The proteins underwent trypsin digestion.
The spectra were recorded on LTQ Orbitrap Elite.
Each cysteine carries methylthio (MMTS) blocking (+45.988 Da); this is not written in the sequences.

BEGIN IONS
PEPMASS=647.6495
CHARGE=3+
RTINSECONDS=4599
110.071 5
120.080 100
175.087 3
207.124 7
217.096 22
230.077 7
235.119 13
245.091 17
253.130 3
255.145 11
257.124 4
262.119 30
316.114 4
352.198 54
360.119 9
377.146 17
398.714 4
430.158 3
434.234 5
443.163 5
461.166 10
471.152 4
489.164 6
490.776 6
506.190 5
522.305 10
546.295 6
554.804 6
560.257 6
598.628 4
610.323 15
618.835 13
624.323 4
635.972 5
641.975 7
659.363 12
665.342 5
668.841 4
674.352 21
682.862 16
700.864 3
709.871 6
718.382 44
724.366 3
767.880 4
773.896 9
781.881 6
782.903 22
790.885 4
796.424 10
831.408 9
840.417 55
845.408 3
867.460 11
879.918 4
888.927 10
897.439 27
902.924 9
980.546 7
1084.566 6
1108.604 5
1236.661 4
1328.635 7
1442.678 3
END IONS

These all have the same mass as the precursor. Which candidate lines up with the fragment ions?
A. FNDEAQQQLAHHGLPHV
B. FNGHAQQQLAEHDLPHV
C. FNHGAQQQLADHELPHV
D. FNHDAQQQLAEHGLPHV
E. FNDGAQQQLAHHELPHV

A, i.e. FNDEAQQQLAHHGLPHV.

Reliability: firm, 99%
Marked peaks: imm(F) = 120.08, y15++ = 840.42, y3 = 352.20, y13++ = 718.38, b2 = 262.12, y16++ = 897.44, y14++ = 782.90, y12-NH3++ = 674.35, b3 = 377.15, b2-NH3 = 245.09, y12++ = 682.86, y11-NH3++ = 610.32, y11++ = 618.84, internal PH = 235.12, y6 = 659.36, y2 = 255.15, y8 = 867.46, y5 = 522.31, y16-NH3++ = 888.93, y7 = 796.42, y14-H2O++ = 773.90, y15-H2O++ = 831.41, b3-NH3 = 360.12, internal ND = 230.08, y9 = 980.55, parent-NH3+++ = 641.98, internal PH-CO = 207.12, y13-NH3++ = 709.87, y10++ = 554.80, b4-NH3 = 489.16, y10-NH3++ = 546.30, y9++ = 490.78, y8++ = 434.23, y10 = 1108.60, b4 = 506.19, imm(H) = 110.07, internal QQ = 257.12, internal DEA = 316.11, y7++ = 398.71, y16+++ = 598.63, y11 = 1236.66, internal NDEA = 430.16